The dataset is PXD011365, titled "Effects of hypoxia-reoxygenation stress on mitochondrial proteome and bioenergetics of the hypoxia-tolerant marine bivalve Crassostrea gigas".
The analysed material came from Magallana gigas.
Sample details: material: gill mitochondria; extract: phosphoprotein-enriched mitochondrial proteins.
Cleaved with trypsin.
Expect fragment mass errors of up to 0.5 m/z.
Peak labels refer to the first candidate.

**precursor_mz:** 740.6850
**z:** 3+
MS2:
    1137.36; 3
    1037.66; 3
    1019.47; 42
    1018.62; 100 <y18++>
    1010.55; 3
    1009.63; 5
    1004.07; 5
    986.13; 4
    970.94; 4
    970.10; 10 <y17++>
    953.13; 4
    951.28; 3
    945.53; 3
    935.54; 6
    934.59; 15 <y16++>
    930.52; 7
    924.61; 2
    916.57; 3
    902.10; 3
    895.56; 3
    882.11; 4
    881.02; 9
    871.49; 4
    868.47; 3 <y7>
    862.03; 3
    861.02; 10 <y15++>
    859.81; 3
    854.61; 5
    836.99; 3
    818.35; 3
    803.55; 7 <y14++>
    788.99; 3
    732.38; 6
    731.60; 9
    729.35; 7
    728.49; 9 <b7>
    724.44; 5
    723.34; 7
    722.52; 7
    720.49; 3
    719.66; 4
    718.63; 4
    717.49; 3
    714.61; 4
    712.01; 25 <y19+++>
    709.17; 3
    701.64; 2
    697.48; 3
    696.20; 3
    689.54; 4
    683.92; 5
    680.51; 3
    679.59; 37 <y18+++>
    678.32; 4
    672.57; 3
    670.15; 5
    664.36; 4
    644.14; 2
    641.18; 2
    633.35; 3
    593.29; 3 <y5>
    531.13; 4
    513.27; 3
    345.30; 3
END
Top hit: SPPAFDLDTSSPHFQNAFNK, firm, 99%
Intensity explained: 47%
Bond coverage: 9 of 19
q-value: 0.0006